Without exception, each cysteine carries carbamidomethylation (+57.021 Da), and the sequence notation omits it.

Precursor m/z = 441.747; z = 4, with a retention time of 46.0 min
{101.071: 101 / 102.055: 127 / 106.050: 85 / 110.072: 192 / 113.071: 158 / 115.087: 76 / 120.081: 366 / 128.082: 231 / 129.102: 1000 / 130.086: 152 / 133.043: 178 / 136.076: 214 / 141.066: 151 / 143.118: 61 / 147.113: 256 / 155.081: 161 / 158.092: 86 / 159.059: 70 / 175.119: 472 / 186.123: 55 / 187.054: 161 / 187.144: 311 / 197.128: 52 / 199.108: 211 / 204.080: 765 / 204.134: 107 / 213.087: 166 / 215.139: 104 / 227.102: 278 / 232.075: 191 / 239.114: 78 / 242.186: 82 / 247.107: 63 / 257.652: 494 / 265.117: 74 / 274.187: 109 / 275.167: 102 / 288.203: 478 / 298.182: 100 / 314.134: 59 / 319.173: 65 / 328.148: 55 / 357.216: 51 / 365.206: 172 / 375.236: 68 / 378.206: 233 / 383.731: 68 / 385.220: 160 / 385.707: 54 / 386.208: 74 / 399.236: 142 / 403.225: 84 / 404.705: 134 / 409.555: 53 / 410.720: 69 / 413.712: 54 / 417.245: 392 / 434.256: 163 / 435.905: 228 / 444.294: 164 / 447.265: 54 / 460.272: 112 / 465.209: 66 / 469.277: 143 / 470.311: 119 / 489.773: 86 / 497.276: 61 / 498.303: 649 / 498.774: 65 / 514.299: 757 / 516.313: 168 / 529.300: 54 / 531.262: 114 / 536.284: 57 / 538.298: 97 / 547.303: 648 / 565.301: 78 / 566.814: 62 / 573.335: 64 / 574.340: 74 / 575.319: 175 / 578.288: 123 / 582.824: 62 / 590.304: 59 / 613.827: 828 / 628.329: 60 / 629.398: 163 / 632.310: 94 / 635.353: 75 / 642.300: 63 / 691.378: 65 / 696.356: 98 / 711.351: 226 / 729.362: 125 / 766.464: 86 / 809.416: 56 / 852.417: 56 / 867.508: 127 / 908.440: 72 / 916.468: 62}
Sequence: LLGRCAPETHLIQAGK
Confidence in the match: 0.99
Next best: none
Molecular formula: C76H130N24O22S | Monoisotopic mass: 1762.9512 Da | Observed mass: 1762.959 Da | Cleavage: one end was not made by the enzyme
Interpreted peaks: y1-H2O = 129.102, y10(2+) = 547.303, y1 = 147.113, imm. H = 110.072, imm. C(cam) = 133.043, y10(3+) = 365.206, y5 = 516.313, y8(2+) = 434.256, y6 = 629.398, y4-H2O = 385.220, y1-NH3 = 130.086, imm. E = 102.055, y8 = 867.508, y2 = 204.134, y3 = 275.167, imm. Q = 101.071, y10-H2O(2+) = 538.298, y9-H2O(2+) = 489.773, y7 = 766.464, y4 = 403.225, y4-NH3 = 386.208, y7(2+) = 383.731, y9(2+) = 498.774, y11(2+) = 582.824, b13(3+) = 497.276, b15(2+) = 809.416, y2-H2O = 186.123

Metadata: The material is from Mus musculus. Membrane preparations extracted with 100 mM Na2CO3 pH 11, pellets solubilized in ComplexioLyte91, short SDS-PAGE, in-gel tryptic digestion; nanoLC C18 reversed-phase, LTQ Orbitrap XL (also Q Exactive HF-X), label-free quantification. Conditions of this sample: genotype: wild type; material: skeletal muscle; extract: integral membrane fraction (carbonate-extracted); time: adult. Proteins were digested with trypsin.